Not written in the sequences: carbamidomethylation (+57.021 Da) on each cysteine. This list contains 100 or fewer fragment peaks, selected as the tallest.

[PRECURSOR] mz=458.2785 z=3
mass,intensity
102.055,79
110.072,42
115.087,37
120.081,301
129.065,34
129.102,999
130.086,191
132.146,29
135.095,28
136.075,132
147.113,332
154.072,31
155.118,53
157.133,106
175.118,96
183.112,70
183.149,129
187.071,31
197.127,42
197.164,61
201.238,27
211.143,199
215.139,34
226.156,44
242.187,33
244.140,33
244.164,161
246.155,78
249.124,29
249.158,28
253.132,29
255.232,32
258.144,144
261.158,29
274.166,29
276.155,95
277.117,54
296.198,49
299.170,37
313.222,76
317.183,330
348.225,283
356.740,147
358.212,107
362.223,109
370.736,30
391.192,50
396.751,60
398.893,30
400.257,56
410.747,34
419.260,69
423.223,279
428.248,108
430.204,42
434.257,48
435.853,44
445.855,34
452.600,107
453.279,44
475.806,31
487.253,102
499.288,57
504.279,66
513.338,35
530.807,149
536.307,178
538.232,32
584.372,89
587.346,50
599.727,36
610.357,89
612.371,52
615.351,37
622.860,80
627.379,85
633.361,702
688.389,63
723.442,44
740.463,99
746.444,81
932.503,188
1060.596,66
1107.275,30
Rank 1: KAIKGELPLFEK
How sure: 99%
Modifications: none
Chemical formula: C65H109N15O17
Calculated monoisotopic mass: 1371.8126 Da
Mass error: +0.8 ppm
Cleavages seen: 10 of 11
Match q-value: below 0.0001
From protein: FAD dependent acyl-CoA dehydrogenase (BATR1942_14330, A0ABN3ZFG1)
Residues: 422-433
Species: Bacillus atrophaeus
Residues the ladder does not order: G5-E6
Interpreted peaks: {"102.055": "E immonium", "120.081": "F immonium", "129.102": "y1-H2O", "130.086": "y1-NH3", "147.113": "y1", "183.112": "b2-NH3", "183.149": "internal-LP-CO", "187.071": "internal-GE", "211.143": "internal-LP", "242.187": "internal-IK", "249.124": "internal-FE-CO", "258.144": "y2-H2O", "261.158": "internal-LF", "276.155": "y2", "277.117": "internal-FE", "296.198": "b3-NH3", "313.222": "b3", "317.183": "y5^2", "358.212": "internal-PLF", "362.223": "b7-NH3^2", "370.736": "b7^2", "410.747": "b8-NH3^2", "419.260": "b8^2", "423.223": "y3", "428.248": "internal-IKGE", "452.600": "prec-NH3^3", "475.806": "b9^2", "487.253": "internal-PLFE", "530.807": "y9^2", "536.307": "y4", "587.346": "y10^2", "610.357": "b6-NH3", "615.351": "y5-H2O", "622.860": "y11^2", "627.379": "b6", "633.361": "y5", "723.442": "b7-NH3", "740.463": "b7", "746.444": "y6", "932.503": "y8", "1060.596": "y9"}

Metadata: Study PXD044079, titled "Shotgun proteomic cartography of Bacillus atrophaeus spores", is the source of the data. The sample is from Bacillus atrophaeus ATCC 9372. The sample: strain: ATCC 9372; material: spores; extract: SDS-PAGE single band, trypsin digest. Enzymatic digestion was performed using trypsin. Measurements were performed with Q Exactive HF as the instrument.